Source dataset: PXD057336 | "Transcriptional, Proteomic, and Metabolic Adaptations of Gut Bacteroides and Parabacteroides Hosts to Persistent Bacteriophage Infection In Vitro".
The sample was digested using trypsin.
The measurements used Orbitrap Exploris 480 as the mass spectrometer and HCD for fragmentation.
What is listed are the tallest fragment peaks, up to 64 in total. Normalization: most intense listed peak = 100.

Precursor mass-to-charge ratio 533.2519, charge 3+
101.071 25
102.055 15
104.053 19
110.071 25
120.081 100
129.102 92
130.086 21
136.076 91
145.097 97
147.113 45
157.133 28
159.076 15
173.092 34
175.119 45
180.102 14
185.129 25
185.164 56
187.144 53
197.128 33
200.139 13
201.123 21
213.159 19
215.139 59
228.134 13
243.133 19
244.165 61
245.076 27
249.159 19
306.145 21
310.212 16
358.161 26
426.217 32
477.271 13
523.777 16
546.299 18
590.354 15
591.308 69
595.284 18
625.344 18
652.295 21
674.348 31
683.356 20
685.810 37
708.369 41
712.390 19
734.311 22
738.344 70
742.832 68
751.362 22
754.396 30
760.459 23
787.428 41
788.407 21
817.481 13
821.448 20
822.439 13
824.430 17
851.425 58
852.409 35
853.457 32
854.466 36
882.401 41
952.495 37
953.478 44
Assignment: INTDRYWDEMVR - probable, 90%
Mods: none
Intensity explained: 15%
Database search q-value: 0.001
Fragment assignments:
101.071 25 none
102.055 15 imm. E
104.053 19 imm. M
110.071 25 none
120.081 100 none
129.102 92 none
130.086 21 none
136.076 91 imm. Y
145.097 97 none
147.113 45 none
157.133 28 none
159.076 15 none
173.092 34 none
175.119 45 y1
180.102 14 none
185.129 25 none
185.164 56 none
187.144 53 none
197.128 33 none
200.139 13 a2
201.123 21 none
213.159 19 none
215.139 59 none
228.134 13 b2
243.133 19 none
244.165 61 none
245.076 27 none
249.159 19 none
306.145 21 none
310.212 16 none
358.161 26 none
426.217 32 none
477.271 13 none
523.777 16 none
546.299 18 none
590.354 15 none
591.308 69 none
595.284 18 none
625.344 18 none
652.295 21 none
674.348 31 none
683.356 20 none
685.810 37 y10++
708.369 41 none
712.390 19 none
734.311 22 y11-NH3++
738.344 70 none
742.832 68 y11++
751.362 22 none
754.396 30 none
760.459 23 none
787.428 41 none
788.407 21 none
817.481 13 none
821.448 20 none
822.439 13 none
824.430 17 none
851.425 58 none
852.409 35 none
853.457 32 none
854.466 36 none
882.401 41 none
952.495 37 none
953.478 44 none